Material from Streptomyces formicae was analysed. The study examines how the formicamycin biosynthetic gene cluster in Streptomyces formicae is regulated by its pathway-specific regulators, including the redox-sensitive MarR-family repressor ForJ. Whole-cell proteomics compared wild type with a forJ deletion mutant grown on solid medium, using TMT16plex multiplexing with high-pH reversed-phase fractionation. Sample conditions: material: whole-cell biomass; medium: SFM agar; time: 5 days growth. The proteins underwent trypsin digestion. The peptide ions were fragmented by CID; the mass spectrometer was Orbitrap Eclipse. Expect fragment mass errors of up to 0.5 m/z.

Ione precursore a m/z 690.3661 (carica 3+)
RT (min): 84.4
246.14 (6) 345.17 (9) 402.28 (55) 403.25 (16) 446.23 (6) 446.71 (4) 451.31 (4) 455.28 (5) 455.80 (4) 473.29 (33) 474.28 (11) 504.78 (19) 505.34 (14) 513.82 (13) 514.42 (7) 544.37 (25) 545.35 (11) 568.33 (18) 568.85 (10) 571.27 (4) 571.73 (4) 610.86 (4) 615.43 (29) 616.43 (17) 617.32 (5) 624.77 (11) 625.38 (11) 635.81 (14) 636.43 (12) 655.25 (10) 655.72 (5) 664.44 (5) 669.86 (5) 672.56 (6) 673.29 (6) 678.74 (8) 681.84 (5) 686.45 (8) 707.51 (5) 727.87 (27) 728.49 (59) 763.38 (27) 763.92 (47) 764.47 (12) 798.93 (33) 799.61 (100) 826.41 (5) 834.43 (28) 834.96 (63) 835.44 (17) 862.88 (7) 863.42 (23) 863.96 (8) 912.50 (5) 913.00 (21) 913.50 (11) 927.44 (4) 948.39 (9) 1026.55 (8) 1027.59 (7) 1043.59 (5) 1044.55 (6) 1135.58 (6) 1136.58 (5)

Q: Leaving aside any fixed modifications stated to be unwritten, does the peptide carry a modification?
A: Reportable modification: yes; a TMTpro tag on the N-terminus.

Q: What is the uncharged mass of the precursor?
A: 2068.076 Da, where the mass equals 3 times (m/z − 1.00728).

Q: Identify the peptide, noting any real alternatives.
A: [+304.2071]-GYEATTVDEIAAAAGVAR [99%]

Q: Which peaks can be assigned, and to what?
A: 799.61 [y9], 402.28 [y4], 798.93 [b13^2], 473.29 [y5], 615.43 [y7], 834.43 [b14^2], 763.38 [b12^2], 727.87 [b11^2], 544.37 [y6], 863.42 [b15^2], 403.25 [y4 M+1], 635.81 [b9^2], 474.28 [y5 M+1], 545.35 [y6 M+1], 345.17 [y3], 948.39 [b17^2], 1026.55 [b7], 686.45 [y8], 1027.59 [b7 M+1], 246.14 [y2], 455.28 [y5-H2O], 912.50 [b16^2], 1043.59 [y11], 826.41 [b5], 707.51 [b4-H2O], 455.80 [y10-H2O^2], 927.44 [b6]

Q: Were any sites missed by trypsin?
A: Zero missed sites.

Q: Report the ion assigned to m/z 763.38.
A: The ion at m/z 763.38 is b12^2, corresponding to the first 12 residues (GYEATTVDEIAA), charge 2+.

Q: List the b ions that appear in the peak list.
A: b5, b6, b7, b9, b11, b12, b13, b14, b15, b16 and b17.

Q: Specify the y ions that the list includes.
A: y2, y3, y4, y5, y6, y7, y8, y9 and y11.